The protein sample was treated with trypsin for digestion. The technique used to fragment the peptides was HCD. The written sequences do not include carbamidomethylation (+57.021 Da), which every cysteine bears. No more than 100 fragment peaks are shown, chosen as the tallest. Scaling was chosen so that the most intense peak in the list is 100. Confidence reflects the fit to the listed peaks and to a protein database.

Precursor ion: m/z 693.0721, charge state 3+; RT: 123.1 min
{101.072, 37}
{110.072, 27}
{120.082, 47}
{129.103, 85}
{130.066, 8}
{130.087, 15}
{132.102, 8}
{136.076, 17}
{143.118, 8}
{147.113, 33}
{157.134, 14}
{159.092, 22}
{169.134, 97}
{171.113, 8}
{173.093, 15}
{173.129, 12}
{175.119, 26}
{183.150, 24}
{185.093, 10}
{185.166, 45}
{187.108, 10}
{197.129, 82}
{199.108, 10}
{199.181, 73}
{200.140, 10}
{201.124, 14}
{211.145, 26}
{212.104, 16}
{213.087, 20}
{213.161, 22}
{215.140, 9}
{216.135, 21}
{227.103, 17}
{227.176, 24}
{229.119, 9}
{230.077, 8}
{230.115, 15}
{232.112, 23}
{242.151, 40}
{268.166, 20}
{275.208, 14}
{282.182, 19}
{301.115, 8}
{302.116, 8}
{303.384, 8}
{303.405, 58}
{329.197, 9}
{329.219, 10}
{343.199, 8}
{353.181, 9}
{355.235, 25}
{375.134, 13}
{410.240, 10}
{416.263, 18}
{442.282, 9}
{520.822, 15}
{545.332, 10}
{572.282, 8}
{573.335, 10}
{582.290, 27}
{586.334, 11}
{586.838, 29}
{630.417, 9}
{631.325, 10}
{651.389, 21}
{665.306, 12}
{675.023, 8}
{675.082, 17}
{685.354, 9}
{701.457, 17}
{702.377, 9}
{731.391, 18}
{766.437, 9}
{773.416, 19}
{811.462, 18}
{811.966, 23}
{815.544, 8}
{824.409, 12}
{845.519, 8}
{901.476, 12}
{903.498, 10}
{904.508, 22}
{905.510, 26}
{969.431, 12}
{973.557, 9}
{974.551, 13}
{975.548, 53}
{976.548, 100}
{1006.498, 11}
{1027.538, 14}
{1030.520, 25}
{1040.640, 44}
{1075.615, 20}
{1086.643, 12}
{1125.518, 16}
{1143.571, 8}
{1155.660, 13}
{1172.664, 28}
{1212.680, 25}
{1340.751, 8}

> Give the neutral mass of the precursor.
In daltons, 2076.194, from (m/z − 1.00728) × 3.

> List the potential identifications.
LLQTPLAQGDPELAELIKK
Confidence: secure

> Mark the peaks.
129.10 y1-H2O | 199.18 a2 | 1040.64 y9 | 101.07 imm Q | 147.11 y1 | 905.51 b9-NH3 | 1212.68 y11 | 355.24 b3 | 227.18 b2 | 811.97 y15++ 13C | 811.46 y15++ | 701.46 y6 | 520.82 y9++ | 130.09 y1-NH3 | 275.21 y2 | 1155.66 y10 | 630.42 y5 | 973.56 y18-H2O++ | 1340.75 y12

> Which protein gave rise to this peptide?
Serine hydroxymethyltransferase (Shmt, Q9W457), residues 76 to 94.